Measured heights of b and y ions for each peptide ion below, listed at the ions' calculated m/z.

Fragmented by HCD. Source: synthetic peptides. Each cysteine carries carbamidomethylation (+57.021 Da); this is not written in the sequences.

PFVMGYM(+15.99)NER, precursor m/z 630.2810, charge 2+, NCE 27
175.1190 ... 1000 (y1)
245.1284 ... 9999 (b2)
344.1969 ... 6699 (b3)
458.6862 ... 400 (y7++)
475.2374 ... 1100 (b4)
508.2204 ... 400 (y8++)
565.2399 ... 400 (y4)
728.3032 ... 1600 (y5)
785.3246 ... 7402 (y6)
916.3652 ... 8900 (y7)
1015.4336 ... 8300 (y8)
1162.5020 ... 2300 (y9)

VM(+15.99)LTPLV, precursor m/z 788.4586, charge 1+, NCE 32
231.1703 ... 1100 (y2)
247.1111 ... 9999 (b2)
328.2231 ... 8900 (y3)
360.1952 ... 5698 (b3)
429.2708 ... 1899 (y4)
461.2428 ... 6000 (b4)
558.2956 ... 300 (b5)
671.3796 ... 500 (b6)

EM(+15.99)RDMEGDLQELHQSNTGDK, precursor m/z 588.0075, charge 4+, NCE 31
147.1128 ... 3186 (y1)
262.1397 ... 549 (y2)
274.6103 ... 439 (b4++)
319.1612 ... 1318 (y3)
420.2089 ... 1428 (y4)
443.7043 ... 2856 (y8++)
457.2284 ... 439 (y12+++)
490.6761 ... 659 (b8++)
500.2463 ... 1977 (y9++)
534.2518 ... 769 (y5)
548.2133 ... 2197 (b4)
564.7676 ... 3625 (y10++)
621.2839 ... 5932 (y6)
628.7969 ... 5605 (y11++)
679.2538 ... 2307 (b5)
685.3389 ... 5932 (y12++)
691.6483 ... 1318 (y18+++)
742.8524 ... 3186 (y13++)
749.3424 ... 4724 (y7)
771.3632 ... 9999 (y14++)
835.8845 ... 2307 (y15++)
886.4013 ... 4614 (y8)
980.3448 ... 1648 (b8)
999.4854 ... 2417 (y9)
1110.4865 ... 439 (y19++)
1128.5280 ... 1977 (y10)

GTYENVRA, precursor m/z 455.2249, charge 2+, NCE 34
159.0764 ... 1300 (b2)
246.1561 ... 1000 (y2)
345.2245 ... 1200 (y3)
376.1903 ... 500 (y6++)
410.7010 ... 300 (b7++)
459.2674 ... 7499 (y4)
588.3100 ... 9999 (y5)
751.3734 ... 8100 (y6)

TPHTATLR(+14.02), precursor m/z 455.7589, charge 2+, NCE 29
189.1346 ... 800 (y1)
199.1077 ... 500 (b2)
336.1666 ... 400 (b3)
356.7086 ... 9999 (y6++)
403.2664 ... 300 (y3)
405.2350 ... 1800 (y7++)
474.3035 ... 1999 (y4)
575.3511 ... 4299 (y5)
712.4100 ... 1999 (y6)

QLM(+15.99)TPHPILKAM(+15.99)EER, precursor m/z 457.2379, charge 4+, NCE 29
175.1190 ... 789 (y1)
242.1499 ... 132 (b2)
304.1616 ... 1053 (y2)
326.1420 ... 263 (y5++)
368.2024 ... 4604 (y9+++)
390.1895 ... 526 (y6++)
392.5583 ... 132 (b10+++)
413.8887 ... 3156 (y10+++)
433.2041 ... 658 (y3)
446.2396 ... 1974 (y11+++)
446.7315 ... 1710 (y7++)
465.2492 ... 395 (b12+++)
479.9221 ... 1578 (y12+++)
503.2735 ... 1448 (y8++)
508.2634 ... 526 (b13+++)
528.9340 ... 1448 (y13+++)
551.7999 ... 9999 (y9++)
566.6286 ... 395 (y14+++)
580.2396 ... 395 (y4)
587.2858 ... 789 (b5)
620.3293 ... 921 (y10++)
651.2767 ... 1316 (y5)
668.8557 ... 1316 (y11++)
719.3796 ... 263 (y12++)
779.3716 ... 658 (y6)
892.4557 ... 1053 (y7)
1102.5925 ... 526 (y9)

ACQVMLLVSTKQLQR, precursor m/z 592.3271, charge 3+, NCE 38
175.1190 ... 3999 (y1)
232.0750 ... 3798 (b2)
303.1775 ... 1400 (y2)
336.7112 ... 400 (y5++)
360.1336 ... 1200 (b3)
387.2350 ... 400 (y6++)
416.2616 ... 1300 (y3)
430.7511 ... 1800 (y7++)
459.2020 ... 400 (b4)
480.2853 ... 1700 (y8++)
536.8273 ... 1400 (y9++)
544.3202 ... 2900 (y4)
593.3693 ... 1300 (y10++)
658.8896 ... 1400 (y11++)
672.4152 ... 1999 (y5)
703.3266 ... 100 (b6)
708.4238 ... 900 (y12++)
773.4628 ... 2300 (y6)
860.4948 ... 9999 (y7)
959.5632 ... 6498 (y8)
1072.6473 ... 3899 (y9)
1185.7313 ... 1899 (y10)
1316.7719 ... 1600 (y11)
1415.8403 ... 200 (y12)

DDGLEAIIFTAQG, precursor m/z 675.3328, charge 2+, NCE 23
204.0979 ... 7797 (y2)
231.0612 ... 1000 (b2)
275.1350 ... 3200 (y3)
288.0826 ... 4399 (b3)
376.1827 ... 3300 (y4)
401.1667 ... 2500 (b4)
523.2511 ... 7402 (y5)
530.2093 ... 3100 (b5)
601.2464 ... 7299 (b6)
636.3351 ... 7900 (y6)
714.3304 ... 9999 (b7)
749.4192 ... 1999 (y7)
827.4146 ... 5297 (b8)
949.4989 ... 1000 (y9)
974.4829 ... 3100 (b9)
1075.5306 ... 1999 (b10)

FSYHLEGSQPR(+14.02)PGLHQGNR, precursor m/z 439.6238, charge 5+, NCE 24
235.1077 ... 1700 (b2)
237.6246 ... 300 (y4++)
306.1541 ... 500 (y5++)
346.1833 ... 1500 (y3)
382.5477 ... 500 (y10+++)
454.2446 ... 300 (y12+++)
473.2518 ... 6401 (y13+++)
474.2419 ... 1999 (y4)
516.2659 ... 8998 (y14+++)
535.2300 ... 1300 (b4)
553.9606 ... 9999 (y15+++)
573.3180 ... 4199 (y10++)
599.6470 ... 6801 (y16+++)
680.8633 ... 500 (y12++)
709.3740 ... 5497 (y13++)
735.8599 ... 400 (b13++)
773.8953 ... 2300 (y14++)
792.4019 ... 900 (b14++)
830.4373 ... 400 (y15++)

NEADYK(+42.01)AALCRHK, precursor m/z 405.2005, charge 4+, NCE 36
147.1128 ... 7597 (y1)
244.0928 ... 8398 (b2)
315.1299 ... 3000 (b3)
357.1974 ... 5400 (y5++)
392.7160 ... 4899 (y6++)
428.2345 ... 8700 (y7++)
430.1569 ... 4799 (b4)
440.2728 ... 1200 (y3)
513.2873 ... 2700 (y8++)
600.3035 ... 9999 (y4)
713.3875 ... 6899 (y5)
784.4247 ... 3899 (y6)
855.4618 ... 3000 (y7)

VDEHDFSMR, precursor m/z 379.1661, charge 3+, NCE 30
175.1190 ... 2900 (y1)
215.1026 ... 100 (b2)
306.1594 ... 700 (y2)
393.1915 ... 2600 (y3)
396.6765 ... 9501 (y6++)
461.1978 ... 700 (y7++)
518.7113 ... 3701 (y8++)
540.2599 ... 6201 (y4)
655.2868 ... 9999 (y5)
792.3458 ... 1999 (y6)